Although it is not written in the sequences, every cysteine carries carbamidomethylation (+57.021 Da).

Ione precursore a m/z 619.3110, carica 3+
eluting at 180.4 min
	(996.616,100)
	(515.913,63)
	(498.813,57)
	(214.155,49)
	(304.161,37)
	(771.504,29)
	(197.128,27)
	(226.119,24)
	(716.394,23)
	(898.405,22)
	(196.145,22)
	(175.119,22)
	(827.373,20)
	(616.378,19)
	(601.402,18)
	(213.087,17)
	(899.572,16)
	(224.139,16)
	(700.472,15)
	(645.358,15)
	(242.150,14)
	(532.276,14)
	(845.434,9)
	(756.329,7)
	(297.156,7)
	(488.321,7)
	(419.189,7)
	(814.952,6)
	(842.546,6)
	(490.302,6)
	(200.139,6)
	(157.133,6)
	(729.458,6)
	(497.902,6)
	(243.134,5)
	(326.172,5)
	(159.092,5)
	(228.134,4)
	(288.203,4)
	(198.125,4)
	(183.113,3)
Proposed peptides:
- FAAHDDVAALEALIDER	almost certain, 99%
Modifications: none
Chemical formula: C81H126N22O28
Monoisotopic mass: 1854.9112 Da
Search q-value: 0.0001
Measured neutral mass: 1854.911 Da
Annotated peaks: 175.119 (y1 +R); 304.161 (y2 +E); 419.189 (y3 +D); 532.276 (y4 +I); 645.358 (y5 +L); 716.394 (y6 +A); 845.434 (y7 +E); 756.329 (b7); 827.373 (b8 +A); 898.405 (b9 +A); 242.150 (internal-VAA)

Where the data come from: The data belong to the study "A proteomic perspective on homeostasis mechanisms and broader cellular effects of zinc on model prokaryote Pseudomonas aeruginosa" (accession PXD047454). Sample: Pseudomonas aeruginosa PAO1. Sample details: material: cells; medium: M9 minimal medium; time: 16 h (mid-log phase). Protease: trypsin. Data acquired on Q Exactive.